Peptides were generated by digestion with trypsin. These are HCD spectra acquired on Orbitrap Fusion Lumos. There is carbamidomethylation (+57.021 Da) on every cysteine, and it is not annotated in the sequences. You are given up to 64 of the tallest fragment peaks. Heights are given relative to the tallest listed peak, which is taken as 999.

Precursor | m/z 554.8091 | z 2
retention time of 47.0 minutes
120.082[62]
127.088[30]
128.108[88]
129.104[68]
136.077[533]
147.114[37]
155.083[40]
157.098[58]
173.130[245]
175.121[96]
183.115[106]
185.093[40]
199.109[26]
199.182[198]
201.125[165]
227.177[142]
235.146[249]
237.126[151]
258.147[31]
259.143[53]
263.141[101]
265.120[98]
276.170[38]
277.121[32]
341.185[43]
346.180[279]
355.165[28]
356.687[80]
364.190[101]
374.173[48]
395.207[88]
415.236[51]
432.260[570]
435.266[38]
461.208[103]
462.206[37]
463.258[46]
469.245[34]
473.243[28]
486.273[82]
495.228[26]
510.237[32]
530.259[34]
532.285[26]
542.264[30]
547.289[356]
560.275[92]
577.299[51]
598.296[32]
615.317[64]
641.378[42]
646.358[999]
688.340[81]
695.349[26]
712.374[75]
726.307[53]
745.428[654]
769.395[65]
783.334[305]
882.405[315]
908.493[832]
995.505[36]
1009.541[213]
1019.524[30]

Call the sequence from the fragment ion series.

Precursor m/z 554.8091 at 2+ works out to 1107.604 Da neutral mass.

The y ions, taken from the C-terminus, build up from water plus a proton (19.018):
y1 175.121: +156.103 = R
y2 276.170: +101.049 = T
y? 432.260: +156.090 = a gap consistent with R, or G + V
y? 547.289: +115.029 = D
y? 646.358: +99.069 = V
y? 745.428: +99.070 = V
y? 908.493: +163.065 = Y
y? 1009.541: +101.048 = T
Spacing between the final y ion and MH+: 99.07 = V

Starting from a proton (1.007), the b series reads from the N-terminus:
b2 201.125: +200.118 = a gap consistent with L/I + S, or T + V
b3 364.190: +163.065 = Y
b4 463.258: +99.068 = V

Sequence with mass gaps: VTYVVD<156.090>TR.

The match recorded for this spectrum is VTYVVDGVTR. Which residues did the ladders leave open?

- GV: calculated 156.090, observed 156.090
The whole peptide comes to 1107.592 Da, against 1107.604 measured.

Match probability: 99%
What each peak is: 175.121 -> y1 | 276.170 -> y2 | 432.260 -> y4 | 547.289 -> y5 | 646.358 -> y6 | 745.428 -> y7 | 908.493 -> y8 | 1009.541 -> y9 | 201.125 -> b2 | 364.190 -> b3 | 463.258 -> b4 | 259.143 -> y2-17 | 415.236 -> y4-17 | 530.259 -> y5-17 | 183.115 -> b2-18 | 346.180 -> b3-18 | 173.130 -> a2 | 435.266 -> a4 | 129.104 -> internal GV-28 | 157.098 -> internal GV | 235.146 -> internal YV-28 | 237.126 -> internal TY-28 | 258.147 -> internal GVT | 263.141 -> internal YV | 265.120 -> internal TY | 136.077 -> imm. Y